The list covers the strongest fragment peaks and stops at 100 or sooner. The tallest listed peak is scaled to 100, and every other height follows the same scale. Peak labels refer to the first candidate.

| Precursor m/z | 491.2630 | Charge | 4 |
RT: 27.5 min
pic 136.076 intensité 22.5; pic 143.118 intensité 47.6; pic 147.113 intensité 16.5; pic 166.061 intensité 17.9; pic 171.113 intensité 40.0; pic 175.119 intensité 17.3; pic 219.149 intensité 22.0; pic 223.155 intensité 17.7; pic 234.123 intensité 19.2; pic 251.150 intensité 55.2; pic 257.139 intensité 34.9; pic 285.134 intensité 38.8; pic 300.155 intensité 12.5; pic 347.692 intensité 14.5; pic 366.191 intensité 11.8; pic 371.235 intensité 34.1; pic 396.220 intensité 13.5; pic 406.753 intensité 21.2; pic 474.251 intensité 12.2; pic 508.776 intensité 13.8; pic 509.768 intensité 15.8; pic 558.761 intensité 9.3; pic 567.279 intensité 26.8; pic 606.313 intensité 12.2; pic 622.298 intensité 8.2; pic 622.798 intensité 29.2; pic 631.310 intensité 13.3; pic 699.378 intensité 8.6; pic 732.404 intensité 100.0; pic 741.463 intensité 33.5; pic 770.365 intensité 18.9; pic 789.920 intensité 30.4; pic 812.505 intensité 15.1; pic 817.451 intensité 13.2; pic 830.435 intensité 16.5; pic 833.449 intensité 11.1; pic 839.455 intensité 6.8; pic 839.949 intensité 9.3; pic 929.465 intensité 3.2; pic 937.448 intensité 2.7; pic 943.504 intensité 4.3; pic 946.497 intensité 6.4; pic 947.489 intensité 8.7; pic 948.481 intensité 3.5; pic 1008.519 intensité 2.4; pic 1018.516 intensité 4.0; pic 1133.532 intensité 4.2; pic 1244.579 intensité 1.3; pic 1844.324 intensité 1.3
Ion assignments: 147.113 (y1 +K) | 817.451 (y7) | 946.497 (y8 +E) | 789.920 (y14^2) | 839.455 (y15^2 +V) | 285.134 (b2 +HF) | 347.692 (b6^2) | 396.220 (b7^2 +P) | 508.776 (b9^2 +PQ) | 699.378 (y6-NH3) | 929.465 (y8-NH3) | 366.191 (b3-H2O) | 257.139 (a2)
Suggested sequence: HFVGPRPPQETGERLNK (confidence 90%)
Mass error: -0.1 ppm | Intensity explained: 24% | Backbone bonds with an ion: 7 of 16 | Neutral mass: 1961.023 Da

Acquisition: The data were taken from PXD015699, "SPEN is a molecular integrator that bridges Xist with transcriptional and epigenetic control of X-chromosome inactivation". The sample material stems from Mus musculus. Sample details: material: nuclear extract; extract: GFP-trap immunoprecipitate. Proteolysis: trypsin. How were the spectra acquired? On Q Exactive HF-X, using HCD.